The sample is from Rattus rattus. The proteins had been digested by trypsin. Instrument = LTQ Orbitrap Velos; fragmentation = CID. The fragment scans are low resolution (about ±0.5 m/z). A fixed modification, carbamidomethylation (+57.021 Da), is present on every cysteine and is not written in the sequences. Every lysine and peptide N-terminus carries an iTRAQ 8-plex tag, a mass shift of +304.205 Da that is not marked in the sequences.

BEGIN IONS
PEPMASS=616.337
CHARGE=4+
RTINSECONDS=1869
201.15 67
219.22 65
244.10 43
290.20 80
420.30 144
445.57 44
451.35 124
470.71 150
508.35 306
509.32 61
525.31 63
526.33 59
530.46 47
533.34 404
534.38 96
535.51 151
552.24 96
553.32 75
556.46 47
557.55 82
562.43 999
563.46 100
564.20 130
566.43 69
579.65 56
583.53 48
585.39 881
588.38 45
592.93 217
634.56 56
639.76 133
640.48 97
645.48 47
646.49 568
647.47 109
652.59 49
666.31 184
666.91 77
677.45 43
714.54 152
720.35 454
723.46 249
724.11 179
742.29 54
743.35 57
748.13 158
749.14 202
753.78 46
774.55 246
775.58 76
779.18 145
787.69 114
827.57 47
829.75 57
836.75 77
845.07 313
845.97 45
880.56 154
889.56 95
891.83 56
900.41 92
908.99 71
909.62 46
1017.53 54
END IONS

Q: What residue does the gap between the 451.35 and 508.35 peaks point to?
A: The distance between the peaks is 57.00, which fits the residue mass of glycine (G), 57.02.

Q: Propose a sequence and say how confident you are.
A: {"DLIQDQNM(ox)DEKGK": "99%"}

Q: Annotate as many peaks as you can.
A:
- y1, 451.35
- y2, 508.35
- y4 2+, 535.51
- y5 2+, 592.93
- y6 2+, 666.31
- y7 2+, 723.46
- y8 2+, 787.69
- y9 2+, 845.07
- y10 2+, 908.99
- b1, 420.30
- b2, 533.34
- b3, 646.49
- b4, 774.55
- b5, 889.56
- b6, 1017.53
- b7 2+, 566.43
- b8 2+, 639.76
- y7-H2O 2+, 714.54
- b7-H2O 2+, 557.55
- b2 isotope, 534.38
- b3 isotope, 647.47
- b4 isotope, 775.58

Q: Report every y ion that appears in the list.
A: y1, y2, y4, y5, y6, y7, y8, y9 and y10.

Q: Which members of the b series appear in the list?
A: b1, b2, b3, b4, b5, b6, b7 and b8.

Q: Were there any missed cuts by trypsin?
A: The number of missed sites is 1: after K11.

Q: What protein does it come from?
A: Pinin (Pnn, D3ZAY8, Rattus norvegicus), residues 127 to 139.